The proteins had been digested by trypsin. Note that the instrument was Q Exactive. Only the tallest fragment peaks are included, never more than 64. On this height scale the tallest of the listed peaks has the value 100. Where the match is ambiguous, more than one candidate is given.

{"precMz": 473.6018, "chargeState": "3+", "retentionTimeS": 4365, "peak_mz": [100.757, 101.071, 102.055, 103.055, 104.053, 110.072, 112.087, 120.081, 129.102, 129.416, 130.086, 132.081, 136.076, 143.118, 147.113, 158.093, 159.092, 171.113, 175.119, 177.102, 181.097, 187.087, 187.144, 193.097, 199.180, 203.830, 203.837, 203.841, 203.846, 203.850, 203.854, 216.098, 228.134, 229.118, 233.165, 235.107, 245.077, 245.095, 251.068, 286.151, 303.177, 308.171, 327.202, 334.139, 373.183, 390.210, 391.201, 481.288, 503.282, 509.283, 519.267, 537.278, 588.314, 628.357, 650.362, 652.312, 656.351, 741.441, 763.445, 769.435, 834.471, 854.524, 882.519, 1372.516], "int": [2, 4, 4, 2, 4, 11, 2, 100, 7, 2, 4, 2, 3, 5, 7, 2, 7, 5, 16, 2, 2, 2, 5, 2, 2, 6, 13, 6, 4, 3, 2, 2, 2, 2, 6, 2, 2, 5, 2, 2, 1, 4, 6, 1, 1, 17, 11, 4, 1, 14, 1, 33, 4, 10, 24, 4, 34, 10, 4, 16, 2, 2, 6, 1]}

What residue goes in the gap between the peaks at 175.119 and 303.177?
The distance between the peaks is 128.058, which fits the residue mass of glutamine (Q), 128.059.

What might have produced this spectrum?
RPPSAFILFSQR - 99%

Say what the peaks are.
175.119 is y1, 303.177 is y2, 390.210 is y3, 537.278 is y4, 650.362 is y5, 763.445 is y6, 509.283 is b5, 656.351 is b6, 769.435 is b7, 882.519 is b8, 158.093 is y1-17, 286.151 is y2-17, 373.183 is y3-17, 519.267 is y4-18, 481.288 is a5, 628.357 is a6, 741.441 is a7, 854.524 is a8, 216.098 is internal SQ, 235.107 is internal FS, 101.071 is Q immonium, 112.087 is R-17 immonium, 120.081 is F immonium